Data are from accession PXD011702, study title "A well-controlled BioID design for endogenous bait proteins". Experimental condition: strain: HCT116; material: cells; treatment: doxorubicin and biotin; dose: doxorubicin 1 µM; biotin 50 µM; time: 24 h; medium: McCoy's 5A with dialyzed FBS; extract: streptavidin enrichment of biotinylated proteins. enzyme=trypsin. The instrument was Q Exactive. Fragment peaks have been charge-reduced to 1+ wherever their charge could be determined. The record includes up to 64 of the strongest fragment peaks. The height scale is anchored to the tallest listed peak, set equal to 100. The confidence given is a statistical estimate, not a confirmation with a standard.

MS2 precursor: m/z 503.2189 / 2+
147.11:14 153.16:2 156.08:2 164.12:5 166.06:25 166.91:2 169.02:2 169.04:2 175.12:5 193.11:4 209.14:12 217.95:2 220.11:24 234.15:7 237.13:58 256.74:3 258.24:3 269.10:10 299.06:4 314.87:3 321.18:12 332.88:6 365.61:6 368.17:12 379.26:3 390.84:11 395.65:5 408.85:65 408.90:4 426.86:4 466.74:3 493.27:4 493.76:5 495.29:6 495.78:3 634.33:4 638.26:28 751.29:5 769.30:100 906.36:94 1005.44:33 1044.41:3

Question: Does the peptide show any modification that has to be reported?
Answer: None to report.

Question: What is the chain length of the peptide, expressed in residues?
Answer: Residues: 9.

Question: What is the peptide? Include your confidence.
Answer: VHMSDDSSK
Estimated probability: 99%

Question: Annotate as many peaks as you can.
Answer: y1 = 147.11, a2 = 209.14, y2 = 234.15, b2 = 237.13, internal HM = 269.10, y3 = 321.18, b3 = 368.17, y6 = 638.26, y7-H2O = 751.29, y7 = 769.30, y8 = 906.36